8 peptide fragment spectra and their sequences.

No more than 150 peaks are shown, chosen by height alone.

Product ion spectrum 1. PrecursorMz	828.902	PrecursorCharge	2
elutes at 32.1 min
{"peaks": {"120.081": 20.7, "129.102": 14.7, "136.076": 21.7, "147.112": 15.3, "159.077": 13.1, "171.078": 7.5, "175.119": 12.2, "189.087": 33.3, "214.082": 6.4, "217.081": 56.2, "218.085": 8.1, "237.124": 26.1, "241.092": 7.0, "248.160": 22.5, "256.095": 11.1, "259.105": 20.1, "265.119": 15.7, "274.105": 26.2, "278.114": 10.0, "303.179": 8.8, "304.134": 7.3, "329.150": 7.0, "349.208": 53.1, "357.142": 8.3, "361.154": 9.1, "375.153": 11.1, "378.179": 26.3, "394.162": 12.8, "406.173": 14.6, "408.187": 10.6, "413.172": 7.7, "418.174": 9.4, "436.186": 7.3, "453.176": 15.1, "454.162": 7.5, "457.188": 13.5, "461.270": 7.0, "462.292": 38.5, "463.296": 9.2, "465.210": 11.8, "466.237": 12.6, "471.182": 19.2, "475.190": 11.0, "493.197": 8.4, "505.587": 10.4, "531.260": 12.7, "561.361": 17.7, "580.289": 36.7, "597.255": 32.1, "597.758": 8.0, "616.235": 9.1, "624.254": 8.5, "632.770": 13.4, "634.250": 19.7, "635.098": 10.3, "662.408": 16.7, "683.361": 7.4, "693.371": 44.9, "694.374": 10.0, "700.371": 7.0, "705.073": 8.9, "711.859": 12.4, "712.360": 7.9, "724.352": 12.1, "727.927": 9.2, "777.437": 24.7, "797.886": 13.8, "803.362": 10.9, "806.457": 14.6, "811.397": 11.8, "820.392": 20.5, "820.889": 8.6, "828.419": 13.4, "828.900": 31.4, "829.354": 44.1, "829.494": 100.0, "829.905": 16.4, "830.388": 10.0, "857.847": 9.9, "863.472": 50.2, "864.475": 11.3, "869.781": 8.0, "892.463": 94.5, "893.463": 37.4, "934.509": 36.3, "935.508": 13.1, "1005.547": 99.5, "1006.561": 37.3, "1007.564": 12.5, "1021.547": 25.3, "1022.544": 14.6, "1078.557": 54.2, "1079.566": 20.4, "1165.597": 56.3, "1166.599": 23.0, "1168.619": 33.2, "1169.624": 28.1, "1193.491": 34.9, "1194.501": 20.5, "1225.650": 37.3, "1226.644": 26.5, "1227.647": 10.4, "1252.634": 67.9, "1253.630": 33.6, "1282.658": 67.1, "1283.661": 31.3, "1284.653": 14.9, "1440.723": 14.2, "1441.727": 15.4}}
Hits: {"SEGTGGYIDDTVITTK": 0.99}
PTMs: none
Backbone bonds with an ion: 13 of 15
Observed mass: 1655.789 Da
Fragment annotation: 1005.547: y9, 892.463: y8, 1282.658: y12, 217.081: b2, 349.208: y3, 462.292: y4, 893.463: y8+i, 189.087: a2, 1168.619: y10, 828.900: prec^2, 1283.661: y12+i, 1169.624: y10+i, 274.105: b3, 777.437: y7, 248.160: y2, 136.076: imm. Y, 820.392: prec-17^2, 634.250: b7-18, 471.182: b6-18, 561.361: y5, 662.408: y6, 1441.727: y14+i, 147.112: y1, 1284.653: y12+2i, 129.102: y1-18, 1440.723: y14, 159.077: GT internal, 711.859: y14-18^2, 375.153: b4, 256.095: b3-18, 278.114: GGY internal, 463.296: y4+i, 820.889: prec-17^2+i, 357.142: b4-18, 218.085: b2+i, 712.360: y14-18^2+i

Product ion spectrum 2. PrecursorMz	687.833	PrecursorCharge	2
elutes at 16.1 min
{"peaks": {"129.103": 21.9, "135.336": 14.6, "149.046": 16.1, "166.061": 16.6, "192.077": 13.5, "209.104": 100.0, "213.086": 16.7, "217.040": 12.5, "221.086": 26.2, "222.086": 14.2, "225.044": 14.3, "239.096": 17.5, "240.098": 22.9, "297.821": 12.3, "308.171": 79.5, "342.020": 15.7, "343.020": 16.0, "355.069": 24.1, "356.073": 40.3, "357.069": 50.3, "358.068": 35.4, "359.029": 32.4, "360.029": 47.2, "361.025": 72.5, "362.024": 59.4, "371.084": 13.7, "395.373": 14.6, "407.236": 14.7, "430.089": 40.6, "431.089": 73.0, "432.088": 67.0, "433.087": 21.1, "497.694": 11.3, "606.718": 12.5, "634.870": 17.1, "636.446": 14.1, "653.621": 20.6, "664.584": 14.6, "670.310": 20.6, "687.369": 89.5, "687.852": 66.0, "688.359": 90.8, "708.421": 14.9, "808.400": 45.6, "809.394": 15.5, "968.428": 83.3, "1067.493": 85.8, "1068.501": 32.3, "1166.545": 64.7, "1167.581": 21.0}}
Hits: {"AHVVC(cam)PYSNATR": 0.90}
PTMs: carbamidomethylation on C5
Backbone bonds with an ion: 4 of 11
Observed mass: 1373.651 Da
Fragment annotation: 209.104: b2, 1067.493: y9, 968.428: y8, 308.171: b3, 1166.545: y10, 808.400: y7, 1068.501: y9+i, 407.236: b4

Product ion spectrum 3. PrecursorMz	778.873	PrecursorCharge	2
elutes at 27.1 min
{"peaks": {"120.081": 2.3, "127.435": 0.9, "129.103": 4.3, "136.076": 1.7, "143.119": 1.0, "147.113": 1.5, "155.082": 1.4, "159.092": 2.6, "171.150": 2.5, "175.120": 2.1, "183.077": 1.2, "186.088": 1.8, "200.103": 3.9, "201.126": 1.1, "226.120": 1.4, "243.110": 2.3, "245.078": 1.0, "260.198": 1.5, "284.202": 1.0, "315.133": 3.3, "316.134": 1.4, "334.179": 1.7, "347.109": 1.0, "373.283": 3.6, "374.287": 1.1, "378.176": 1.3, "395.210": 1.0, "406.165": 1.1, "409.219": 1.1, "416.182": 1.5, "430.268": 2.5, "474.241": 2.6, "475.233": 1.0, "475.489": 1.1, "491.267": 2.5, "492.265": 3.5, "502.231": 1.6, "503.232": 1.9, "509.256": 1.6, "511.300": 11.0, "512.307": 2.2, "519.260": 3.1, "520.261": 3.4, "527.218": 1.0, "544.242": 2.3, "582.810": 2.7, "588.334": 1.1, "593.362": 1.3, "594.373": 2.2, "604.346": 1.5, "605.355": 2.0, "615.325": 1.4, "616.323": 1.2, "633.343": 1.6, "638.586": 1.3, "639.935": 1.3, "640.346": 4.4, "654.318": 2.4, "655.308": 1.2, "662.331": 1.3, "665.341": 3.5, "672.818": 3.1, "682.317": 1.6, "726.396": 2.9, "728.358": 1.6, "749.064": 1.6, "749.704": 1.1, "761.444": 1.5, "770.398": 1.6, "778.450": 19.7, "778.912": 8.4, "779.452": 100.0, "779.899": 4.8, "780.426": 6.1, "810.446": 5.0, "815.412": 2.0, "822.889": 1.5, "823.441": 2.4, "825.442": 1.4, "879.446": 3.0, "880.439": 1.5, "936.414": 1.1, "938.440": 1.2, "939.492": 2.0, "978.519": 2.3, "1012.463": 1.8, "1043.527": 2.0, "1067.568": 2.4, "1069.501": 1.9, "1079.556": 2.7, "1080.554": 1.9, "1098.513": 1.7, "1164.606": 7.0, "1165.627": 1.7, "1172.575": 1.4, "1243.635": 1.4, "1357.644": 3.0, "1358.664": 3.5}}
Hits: {"AQDYTVEQLNYGR": 0.90}
PTMs: none
Backbone bonds with an ion: 8 of 12
Observed mass: 1555.731 Da
Fragment annotation: 200.103: b2, 315.133: b3, 879.446: y7, 1357.644: y11, 1079.556: y9, 978.519: y8, 175.120: y1, 1080.554: y9+i, 136.076: imm. Y, 509.256: y4, 316.134: b3+i, 378.176: y3-17, 183.077: b2-17, 395.210: y3

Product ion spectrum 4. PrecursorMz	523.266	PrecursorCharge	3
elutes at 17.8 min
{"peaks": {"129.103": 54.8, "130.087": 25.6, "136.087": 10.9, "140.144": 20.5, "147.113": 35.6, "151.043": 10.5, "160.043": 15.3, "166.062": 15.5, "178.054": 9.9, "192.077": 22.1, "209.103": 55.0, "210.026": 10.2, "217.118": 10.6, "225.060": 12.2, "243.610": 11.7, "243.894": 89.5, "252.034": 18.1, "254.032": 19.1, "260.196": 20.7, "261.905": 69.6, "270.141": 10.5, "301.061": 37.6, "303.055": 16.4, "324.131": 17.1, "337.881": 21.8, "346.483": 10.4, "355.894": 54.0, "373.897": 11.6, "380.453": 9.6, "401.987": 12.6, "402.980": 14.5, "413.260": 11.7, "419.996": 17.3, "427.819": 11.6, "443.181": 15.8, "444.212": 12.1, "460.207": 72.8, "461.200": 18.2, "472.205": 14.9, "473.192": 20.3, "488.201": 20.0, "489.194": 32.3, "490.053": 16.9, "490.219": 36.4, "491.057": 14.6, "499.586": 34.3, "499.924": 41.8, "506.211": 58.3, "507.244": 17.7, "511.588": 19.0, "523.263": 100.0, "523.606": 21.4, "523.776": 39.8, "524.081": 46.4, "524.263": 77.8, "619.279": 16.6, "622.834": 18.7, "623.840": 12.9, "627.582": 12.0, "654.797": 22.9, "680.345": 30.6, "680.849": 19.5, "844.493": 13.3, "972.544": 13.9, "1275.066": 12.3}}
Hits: {"AHDSNAENLRAELK": 0.90}
PTMs: none
Backbone bonds with an ion: 6 of 13
Observed mass: 1566.776 Da
Fragment annotation: 523.263: prec^3, 209.103: b2, 129.103: y1-18, 499.924: y13^3+i, 147.113: y1, 499.586: y13^3, 680.345: y12^2, 130.087: y1-17, 654.797: b12^2, 260.196: y2, 680.849: y12^2+i, 622.834: y11^2, 324.131: b3, 972.544: y8

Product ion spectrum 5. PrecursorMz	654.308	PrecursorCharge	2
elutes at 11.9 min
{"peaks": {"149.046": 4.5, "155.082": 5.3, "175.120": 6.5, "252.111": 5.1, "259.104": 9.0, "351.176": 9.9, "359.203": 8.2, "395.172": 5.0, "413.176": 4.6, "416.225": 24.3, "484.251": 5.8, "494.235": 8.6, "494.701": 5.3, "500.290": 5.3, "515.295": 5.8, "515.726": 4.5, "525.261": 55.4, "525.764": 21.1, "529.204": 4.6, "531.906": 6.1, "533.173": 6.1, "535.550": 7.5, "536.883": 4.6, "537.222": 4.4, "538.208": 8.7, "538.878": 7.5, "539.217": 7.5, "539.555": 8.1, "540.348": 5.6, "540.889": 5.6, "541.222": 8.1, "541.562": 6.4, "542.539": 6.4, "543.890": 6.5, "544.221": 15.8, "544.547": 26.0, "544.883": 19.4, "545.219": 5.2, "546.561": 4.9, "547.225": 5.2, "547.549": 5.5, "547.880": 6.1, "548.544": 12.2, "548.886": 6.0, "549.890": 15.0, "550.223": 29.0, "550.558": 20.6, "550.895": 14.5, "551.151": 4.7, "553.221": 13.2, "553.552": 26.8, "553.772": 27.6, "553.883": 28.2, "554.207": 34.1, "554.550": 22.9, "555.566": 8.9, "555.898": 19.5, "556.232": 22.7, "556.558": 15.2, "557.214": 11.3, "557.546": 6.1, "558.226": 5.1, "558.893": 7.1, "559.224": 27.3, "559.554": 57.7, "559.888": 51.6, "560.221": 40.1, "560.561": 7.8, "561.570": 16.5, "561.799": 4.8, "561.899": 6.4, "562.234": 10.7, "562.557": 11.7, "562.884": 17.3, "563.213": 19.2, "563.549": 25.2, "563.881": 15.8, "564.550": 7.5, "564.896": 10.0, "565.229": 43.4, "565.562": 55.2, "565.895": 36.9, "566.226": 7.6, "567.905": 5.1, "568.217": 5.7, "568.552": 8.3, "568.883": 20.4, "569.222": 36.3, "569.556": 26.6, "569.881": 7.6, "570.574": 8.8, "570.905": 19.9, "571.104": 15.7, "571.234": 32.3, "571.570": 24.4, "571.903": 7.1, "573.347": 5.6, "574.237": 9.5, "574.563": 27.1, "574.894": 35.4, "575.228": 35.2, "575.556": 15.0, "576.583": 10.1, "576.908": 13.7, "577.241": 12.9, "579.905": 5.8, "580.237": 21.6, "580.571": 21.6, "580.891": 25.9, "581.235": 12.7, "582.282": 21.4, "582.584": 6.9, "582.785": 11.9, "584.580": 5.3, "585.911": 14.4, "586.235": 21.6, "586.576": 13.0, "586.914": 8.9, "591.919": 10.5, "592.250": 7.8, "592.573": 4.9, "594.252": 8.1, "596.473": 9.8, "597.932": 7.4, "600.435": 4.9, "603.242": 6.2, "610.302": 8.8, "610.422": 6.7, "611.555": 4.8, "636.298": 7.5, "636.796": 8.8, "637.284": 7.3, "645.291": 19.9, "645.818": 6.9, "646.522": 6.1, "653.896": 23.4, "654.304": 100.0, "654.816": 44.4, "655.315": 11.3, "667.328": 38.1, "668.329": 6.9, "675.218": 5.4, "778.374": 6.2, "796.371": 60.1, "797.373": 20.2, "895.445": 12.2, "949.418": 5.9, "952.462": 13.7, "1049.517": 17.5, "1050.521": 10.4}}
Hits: {"GSGGPGVEGGHGPSR": 0.99}
PTMs: none
Backbone bonds with an ion: 11 of 14
Observed mass: 1306.601 Da
Fragment annotation: 796.371: y8, 525.261: y11^2, 667.328: y7, 553.772: y12^2, 416.225: y4, 582.282: y13^2, 525.764: y11^2+i, 797.373: y8+i, 1049.517: y11, 952.462: y10, 895.445: y9, 582.785: y13^2+i, 1050.521: y11+i, 259.104: b4, 610.302: y6, 494.235: b7-18, 359.203: y3, 668.329: y7+i, 175.120: y1, 949.418: b12, 395.172: b6-18, 413.176: b6

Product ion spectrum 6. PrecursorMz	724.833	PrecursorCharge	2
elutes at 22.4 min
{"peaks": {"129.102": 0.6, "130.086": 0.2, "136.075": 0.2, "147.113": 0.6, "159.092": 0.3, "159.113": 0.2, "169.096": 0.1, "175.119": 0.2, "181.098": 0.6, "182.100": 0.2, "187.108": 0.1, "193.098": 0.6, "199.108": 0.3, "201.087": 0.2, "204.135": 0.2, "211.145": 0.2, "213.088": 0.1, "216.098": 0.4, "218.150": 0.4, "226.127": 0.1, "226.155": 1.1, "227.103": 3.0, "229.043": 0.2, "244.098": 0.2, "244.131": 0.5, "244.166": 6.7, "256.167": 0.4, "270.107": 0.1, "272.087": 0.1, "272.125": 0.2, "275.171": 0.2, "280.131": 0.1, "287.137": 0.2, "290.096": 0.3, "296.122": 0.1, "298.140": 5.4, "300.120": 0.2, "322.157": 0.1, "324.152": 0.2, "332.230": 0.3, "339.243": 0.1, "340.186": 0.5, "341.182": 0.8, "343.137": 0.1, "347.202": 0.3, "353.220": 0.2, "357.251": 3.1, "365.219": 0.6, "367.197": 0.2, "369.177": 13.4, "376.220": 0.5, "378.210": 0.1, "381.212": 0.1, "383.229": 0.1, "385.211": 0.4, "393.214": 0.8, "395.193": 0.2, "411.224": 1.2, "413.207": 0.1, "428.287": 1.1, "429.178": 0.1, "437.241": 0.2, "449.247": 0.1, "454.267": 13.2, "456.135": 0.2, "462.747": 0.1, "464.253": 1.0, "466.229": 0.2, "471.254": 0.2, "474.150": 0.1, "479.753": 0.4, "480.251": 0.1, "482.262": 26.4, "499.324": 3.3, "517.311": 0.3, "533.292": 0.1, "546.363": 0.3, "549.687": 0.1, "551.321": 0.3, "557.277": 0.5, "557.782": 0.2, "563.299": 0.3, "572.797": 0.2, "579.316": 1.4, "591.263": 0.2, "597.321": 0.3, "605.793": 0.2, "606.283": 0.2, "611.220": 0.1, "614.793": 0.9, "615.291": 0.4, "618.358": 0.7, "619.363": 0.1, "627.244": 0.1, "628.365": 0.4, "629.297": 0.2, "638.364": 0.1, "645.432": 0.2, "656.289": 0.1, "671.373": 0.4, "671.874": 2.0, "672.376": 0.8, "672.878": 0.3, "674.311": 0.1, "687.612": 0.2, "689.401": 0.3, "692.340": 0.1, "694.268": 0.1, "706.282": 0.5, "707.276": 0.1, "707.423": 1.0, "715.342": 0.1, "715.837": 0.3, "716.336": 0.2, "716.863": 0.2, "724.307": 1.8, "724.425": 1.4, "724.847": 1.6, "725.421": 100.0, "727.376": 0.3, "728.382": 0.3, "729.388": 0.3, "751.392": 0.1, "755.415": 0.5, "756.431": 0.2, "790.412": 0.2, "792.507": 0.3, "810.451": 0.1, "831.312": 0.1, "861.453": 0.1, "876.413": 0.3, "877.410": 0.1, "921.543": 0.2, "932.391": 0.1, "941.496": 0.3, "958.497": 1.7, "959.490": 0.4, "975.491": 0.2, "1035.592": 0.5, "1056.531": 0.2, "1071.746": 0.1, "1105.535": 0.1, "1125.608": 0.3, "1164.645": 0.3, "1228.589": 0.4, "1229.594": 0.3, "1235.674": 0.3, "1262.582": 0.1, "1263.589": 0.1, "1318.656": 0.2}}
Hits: {"GYDGDWHTAVATR": 0.90}
PTMs: none
Backbone bonds with an ion: 9 of 12
Observed mass: 1447.651 Da
Fragment annotation: 614.793: y11^2, 618.358: y6, 193.098: a2, 755.415: y7, 557.277: y10^2, 615.291: y11^2+i, 715.837: prec-18^2, 517.311: y5, 159.092: imm. W, 941.496: y8, 347.202: y3, 716.336: prec-18^2+i, 175.119: y1, 136.075: imm. Y, 557.782: y10^2+i, 471.254: y8^2, 606.283: y11-17^2, 605.793: y11-18^2, 1056.531: y9, 619.363: y6+i, 378.210: y7^2, 831.312: b7

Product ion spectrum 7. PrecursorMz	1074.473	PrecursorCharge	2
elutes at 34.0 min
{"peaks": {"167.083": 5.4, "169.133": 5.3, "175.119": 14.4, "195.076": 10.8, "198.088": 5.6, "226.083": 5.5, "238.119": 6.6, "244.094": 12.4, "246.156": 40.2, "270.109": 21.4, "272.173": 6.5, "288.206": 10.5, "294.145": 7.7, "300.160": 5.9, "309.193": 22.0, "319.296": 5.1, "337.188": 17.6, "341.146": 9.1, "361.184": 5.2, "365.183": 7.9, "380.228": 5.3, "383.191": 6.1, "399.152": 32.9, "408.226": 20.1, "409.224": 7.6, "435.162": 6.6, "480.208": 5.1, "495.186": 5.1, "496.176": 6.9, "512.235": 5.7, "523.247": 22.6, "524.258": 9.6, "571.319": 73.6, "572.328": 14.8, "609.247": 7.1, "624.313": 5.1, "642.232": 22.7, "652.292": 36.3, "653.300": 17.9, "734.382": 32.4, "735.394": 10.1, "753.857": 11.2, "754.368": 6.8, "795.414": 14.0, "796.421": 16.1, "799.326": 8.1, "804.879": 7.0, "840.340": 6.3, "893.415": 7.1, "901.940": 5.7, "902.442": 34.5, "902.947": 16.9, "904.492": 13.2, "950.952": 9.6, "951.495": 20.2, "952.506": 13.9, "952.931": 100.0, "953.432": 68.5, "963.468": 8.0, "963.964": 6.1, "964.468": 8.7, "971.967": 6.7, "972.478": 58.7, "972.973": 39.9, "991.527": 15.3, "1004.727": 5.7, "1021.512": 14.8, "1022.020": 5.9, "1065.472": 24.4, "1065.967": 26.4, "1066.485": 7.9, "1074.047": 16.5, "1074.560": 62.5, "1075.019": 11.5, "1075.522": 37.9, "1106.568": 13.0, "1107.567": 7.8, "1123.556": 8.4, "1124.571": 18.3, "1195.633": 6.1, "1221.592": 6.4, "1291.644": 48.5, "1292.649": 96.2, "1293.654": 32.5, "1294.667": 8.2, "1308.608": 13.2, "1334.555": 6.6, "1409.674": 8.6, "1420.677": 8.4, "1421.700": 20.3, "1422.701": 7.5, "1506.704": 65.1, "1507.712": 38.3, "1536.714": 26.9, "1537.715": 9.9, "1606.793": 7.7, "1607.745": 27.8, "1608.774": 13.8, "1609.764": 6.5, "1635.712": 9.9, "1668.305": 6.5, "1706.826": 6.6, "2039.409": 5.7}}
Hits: {"QDPGDEPTSDDSGLYPLDAR": 0.99}
PTMs: none
Backbone bonds with an ion: 13 of 19
Observed mass: 2146.931 Da
Fragment annotation: 952.931: y18^2, 571.319: y5, 953.432: y18^2+i, 1506.704: y14, 246.156: y2, 1507.712: y14+i, 399.152: PGDE internal, 734.382: y6, 1065.967: prec-18^2+i, 1065.472: prec-18^2, 642.232: b6, 270.109: DPG internal, 991.527: y9, 572.328: y5+i, 175.119: y1, 904.492: y8, 1308.608: y12, 244.094: b2, 753.857: y14^2, 341.146: b3, 1409.674: y13, 1221.592: y11, 840.340: b8, 226.083: b2-18, 361.184: y3, 495.186: b5-18

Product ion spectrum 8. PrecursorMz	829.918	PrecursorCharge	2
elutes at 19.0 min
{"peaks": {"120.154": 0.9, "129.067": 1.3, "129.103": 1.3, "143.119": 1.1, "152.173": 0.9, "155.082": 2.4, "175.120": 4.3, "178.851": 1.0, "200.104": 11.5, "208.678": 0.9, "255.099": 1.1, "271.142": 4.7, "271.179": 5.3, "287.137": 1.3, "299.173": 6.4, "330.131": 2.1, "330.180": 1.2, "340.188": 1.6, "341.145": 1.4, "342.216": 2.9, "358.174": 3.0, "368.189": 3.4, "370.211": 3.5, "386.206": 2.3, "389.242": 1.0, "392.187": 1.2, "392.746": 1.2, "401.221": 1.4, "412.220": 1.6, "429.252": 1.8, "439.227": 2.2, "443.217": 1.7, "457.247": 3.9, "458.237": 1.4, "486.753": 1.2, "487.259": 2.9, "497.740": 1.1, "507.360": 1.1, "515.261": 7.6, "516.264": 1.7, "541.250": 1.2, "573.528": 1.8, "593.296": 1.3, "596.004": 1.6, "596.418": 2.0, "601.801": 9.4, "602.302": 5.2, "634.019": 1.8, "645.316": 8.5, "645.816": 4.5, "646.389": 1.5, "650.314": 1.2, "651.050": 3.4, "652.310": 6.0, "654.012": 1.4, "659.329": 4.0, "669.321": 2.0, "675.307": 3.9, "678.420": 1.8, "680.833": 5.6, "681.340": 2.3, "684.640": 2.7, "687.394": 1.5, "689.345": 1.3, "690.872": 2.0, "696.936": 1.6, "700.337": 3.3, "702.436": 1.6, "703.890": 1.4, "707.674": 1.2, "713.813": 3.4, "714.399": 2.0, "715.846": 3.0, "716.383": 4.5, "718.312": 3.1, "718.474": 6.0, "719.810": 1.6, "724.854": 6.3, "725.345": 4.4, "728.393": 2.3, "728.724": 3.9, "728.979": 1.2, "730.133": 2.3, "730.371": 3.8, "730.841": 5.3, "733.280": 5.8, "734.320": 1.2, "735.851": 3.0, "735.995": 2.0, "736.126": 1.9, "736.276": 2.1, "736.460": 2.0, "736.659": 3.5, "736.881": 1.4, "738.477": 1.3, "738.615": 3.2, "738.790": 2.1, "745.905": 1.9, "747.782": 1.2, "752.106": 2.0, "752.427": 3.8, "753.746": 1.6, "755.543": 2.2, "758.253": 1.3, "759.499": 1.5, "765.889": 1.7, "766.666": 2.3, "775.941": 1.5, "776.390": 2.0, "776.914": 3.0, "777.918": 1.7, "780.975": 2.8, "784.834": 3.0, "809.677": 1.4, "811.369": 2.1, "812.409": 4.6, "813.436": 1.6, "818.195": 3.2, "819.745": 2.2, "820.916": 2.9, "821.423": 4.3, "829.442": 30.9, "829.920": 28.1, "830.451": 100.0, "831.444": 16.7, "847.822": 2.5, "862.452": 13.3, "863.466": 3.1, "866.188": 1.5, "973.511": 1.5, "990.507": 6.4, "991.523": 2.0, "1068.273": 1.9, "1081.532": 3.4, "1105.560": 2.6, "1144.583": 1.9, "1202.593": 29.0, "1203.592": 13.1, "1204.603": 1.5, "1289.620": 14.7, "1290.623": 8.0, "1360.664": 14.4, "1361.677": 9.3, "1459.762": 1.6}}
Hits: {"GAAVASPDQPLHGGPER": 0.99}
PTMs: none
Backbone bonds with an ion: 13 of 16
Observed mass: 1657.821 Da
Fragment annotation: 1202.593: y11, 829.920: prec^2, 1289.620: y12, 1360.664: y13, 862.452: y8, 1203.592: y11+i, 200.104: b3, 601.801: y11^2, 1361.677: y13+i, 645.316: y12^2, 1290.623: y12+i, 515.261: y5, 990.507: y9, 299.173: b4, 652.310: y6, 680.833: y13^2, 271.179: a4, 602.302: y11^2+i, 645.816: y12^2+i, 821.423: prec-18^2+i, 175.120: y1, 457.247: b6, 730.371: y14^2, 370.211: b5, 342.216: a5, 820.916: prec-18^2, 1105.560: y10, 155.082: GP internal, 681.340: y13^2+i, 439.227: b6-18, 669.321: b8, 1144.583: b12, 516.264: y5+i, 765.889: y15^2, 1459.762: y14, 1204.603: y11+2i, 401.221: y3, 341.145: PDQ internal, 458.237: y4, 593.296: y11-17^2, 287.137: y2-17, 129.067: b2, 486.753: y9-18^2

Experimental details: The protease here was trypsin. Instrument and fragmentation method: LTQ Orbitrap Elite, HCD.